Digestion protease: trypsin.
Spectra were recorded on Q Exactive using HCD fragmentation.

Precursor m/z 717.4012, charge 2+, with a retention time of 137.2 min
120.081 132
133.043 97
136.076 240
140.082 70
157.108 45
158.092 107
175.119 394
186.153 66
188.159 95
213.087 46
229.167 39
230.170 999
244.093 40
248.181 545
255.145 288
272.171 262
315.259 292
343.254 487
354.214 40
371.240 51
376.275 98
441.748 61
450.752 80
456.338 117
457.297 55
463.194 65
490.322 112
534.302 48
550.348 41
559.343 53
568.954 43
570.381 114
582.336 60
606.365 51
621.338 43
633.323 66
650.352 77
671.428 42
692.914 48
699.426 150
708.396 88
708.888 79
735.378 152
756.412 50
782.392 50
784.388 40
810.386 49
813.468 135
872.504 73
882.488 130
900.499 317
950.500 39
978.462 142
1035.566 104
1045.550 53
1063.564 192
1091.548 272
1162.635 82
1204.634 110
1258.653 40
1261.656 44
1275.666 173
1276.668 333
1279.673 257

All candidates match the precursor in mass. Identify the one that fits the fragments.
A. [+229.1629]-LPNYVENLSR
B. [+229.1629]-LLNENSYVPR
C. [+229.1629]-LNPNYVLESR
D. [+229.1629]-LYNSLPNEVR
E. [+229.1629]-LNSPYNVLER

Result: B, [+229.1629]-LLNENSYVPR.

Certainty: 0.99
Peak labels: [(136.076, "imm. Y"), (157.108, "y1-H2O"), (158.092, "y1-NH3"), (175.119, "y1"), (230.170, "intact tag"), (244.093, "int. NE"), (255.145, "y2-NH3"), (272.171, "y2"), (315.259, "a1"), (343.254, "b1"), (354.214, "y3-NH3"), (371.240, "y3"), (456.338, "b2"), (534.302, "y4"), (570.381, "b3"), (621.338, "y5"), (671.428, "a4"), (699.426, "b4"), (708.396, "precursor-H2O++"), (708.888, "precursor-NH3++"), (735.378, "y6"), (813.468, "b5"), (872.504, "a6"), (882.488, "b6-H2O"), (900.499, "b6"), (978.462, "y8"), (1035.566, "a7"), (1045.550, "b7-H2O"), (1063.564, "b7"), (1091.548, "y9"), (1162.635, "b8")]